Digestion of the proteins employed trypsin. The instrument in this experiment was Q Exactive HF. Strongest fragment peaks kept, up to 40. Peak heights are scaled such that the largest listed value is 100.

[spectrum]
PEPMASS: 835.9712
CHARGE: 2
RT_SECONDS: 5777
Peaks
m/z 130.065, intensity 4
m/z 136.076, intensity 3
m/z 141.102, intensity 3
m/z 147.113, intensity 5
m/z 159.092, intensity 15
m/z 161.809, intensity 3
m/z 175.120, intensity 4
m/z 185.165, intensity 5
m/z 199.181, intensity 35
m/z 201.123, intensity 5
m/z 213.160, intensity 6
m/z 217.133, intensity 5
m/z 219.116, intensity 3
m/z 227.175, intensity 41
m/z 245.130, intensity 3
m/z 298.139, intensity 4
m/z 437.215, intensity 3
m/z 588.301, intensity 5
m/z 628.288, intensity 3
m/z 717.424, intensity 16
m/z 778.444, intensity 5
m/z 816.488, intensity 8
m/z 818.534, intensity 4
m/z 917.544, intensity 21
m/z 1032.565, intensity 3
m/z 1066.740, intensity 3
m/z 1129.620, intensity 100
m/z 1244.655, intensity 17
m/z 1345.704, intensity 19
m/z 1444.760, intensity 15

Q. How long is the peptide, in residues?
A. It has 15 residues.

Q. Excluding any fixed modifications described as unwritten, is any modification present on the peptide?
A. No.

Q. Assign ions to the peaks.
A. y1 175.120, y6 717.424, y7 816.488, y8 917.544, y9 1032.565, y10 1129.620, y11 1244.655, y12 1345.704, y13 1444.760, b2 227.175, a2 199.181, int IV-CO 185.165, int VT 201.123, int IV 213.160

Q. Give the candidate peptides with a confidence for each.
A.
* IIVTDPDTVLNTLTR (confidence 0.99)

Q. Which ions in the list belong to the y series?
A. y1, y6, y7, y8, y9, y10, y11, y12 and y13.

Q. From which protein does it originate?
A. Eukaryotic translation initiation factor 2 subunit alpha (KK1_002724, A0A151SNX2), residues 148 to 162.